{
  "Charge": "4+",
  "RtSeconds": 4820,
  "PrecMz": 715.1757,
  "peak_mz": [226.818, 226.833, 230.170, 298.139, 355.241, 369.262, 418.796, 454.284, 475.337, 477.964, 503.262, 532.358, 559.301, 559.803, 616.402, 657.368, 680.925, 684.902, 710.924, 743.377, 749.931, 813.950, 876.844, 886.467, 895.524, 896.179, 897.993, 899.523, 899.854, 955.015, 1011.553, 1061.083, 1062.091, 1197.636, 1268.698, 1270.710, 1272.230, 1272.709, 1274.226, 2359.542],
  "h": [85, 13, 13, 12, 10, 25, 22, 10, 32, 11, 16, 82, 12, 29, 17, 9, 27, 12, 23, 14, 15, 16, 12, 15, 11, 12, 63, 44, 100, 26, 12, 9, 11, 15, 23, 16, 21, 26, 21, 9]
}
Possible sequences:
1. [TMTpro]-K[TMTpro]VINPAEAIVNLNLAEQTRR - 90%
Molecular formula: C113[13C]14H219N33[15N]4O36; Precursor error: -2.0 ppm; Bond coverage: 7 of 19; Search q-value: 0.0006; From protein: RNA polymerase sigma factor SigA (rpoD, Q6MR57); Protein positions: 523-542; Observed mass: 2856.674 Da; Order not fixed by the main ion series: P5-A6, A8-I9, V10-R20
Fragment annotation: 298.14 = int. PAE; 369.26 = b1^2+; 418.80 = b2^2+; 475.34 = b3^2+; 532.36 = b4^2+; 616.40 = b6^2+; 657.37 = y11^2+; 680.93 = b7^2+; 710.92 = parent-NH3^4+; 743.38 = y6-NH3; 813.95 = y14^2+; 897.99 = y16^2+; 955.02 = y17^2+; 1011.55 = y18^2+; 1061.08 = y19^2+; 1197.64 = y10-NH3

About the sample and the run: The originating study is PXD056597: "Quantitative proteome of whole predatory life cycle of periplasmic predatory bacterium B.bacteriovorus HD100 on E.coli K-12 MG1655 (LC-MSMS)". In terms of species, the sample is from Bdellovibrio bacteriovorus HD100. Conditions of this sample: strain: HD100 and K-12 MG1655; material: cell pellet; genotype: wild type; medium: Ca/HEPES buffer. Proteolysis was carried out with trypsin. Acquired on Orbitrap Fusion Lumos.